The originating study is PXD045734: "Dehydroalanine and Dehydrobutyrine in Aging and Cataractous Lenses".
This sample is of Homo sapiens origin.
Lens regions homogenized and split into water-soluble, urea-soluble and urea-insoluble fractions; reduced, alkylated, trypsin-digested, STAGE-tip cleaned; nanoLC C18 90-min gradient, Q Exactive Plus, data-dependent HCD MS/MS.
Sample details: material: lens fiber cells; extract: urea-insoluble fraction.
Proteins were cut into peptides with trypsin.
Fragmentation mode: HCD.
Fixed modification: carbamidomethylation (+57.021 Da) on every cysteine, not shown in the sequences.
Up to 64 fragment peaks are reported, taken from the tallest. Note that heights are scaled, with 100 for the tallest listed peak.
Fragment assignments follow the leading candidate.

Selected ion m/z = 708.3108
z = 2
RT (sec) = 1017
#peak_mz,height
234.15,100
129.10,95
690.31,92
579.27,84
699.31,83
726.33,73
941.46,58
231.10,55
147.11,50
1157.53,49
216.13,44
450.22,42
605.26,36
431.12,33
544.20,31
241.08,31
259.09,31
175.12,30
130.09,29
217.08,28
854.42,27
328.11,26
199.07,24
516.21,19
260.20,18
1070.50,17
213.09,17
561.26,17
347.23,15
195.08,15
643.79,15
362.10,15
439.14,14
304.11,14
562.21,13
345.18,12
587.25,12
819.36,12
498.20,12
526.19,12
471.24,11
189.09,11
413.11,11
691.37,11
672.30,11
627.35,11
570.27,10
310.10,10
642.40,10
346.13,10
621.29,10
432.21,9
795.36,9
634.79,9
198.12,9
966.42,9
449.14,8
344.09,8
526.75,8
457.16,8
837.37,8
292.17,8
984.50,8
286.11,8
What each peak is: 129.10 y1-H2O, 130.09 y1-NH3, 147.11 y1, 189.09 internal ES-CO, 199.07 internal ES-H2O, 216.13 y2-H2O, 217.08 internal ES, 231.10 a2, 234.15 y2, 241.08 b2-H2O, 259.09 b2, 286.11 internal SES-H2O, 304.11 internal SES, 328.11 b3-H2O, 345.18 y3-H2O, 346.13 b3, 432.21 y4-H2O, 450.22 y4, 457.16 b4-H2O, 471.24 y8 2+, 526.75 y9-H2O 2+, 561.26 y5-H2O, 570.27 y10-H2O 2+, 579.27 y5, 634.79 y11-H2O 2+, 643.79 y11 2+, 699.31 parent-H2O 2+, 726.33 y6, 819.36 b7-H2O, 837.37 b7, 854.42 y7, 941.46 y8, 966.42 b8, 1070.50 y9, 1157.53 y10
First choice: EESESKFESESK 0.99
Molecular formula: C58H90N14O27; Theoretical neutral mass: 1414.6100 Da; Precursor mass error: -2.1 ppm; Taxon: Homo sapiens; Residues whose order the peaks leave open: S9-E10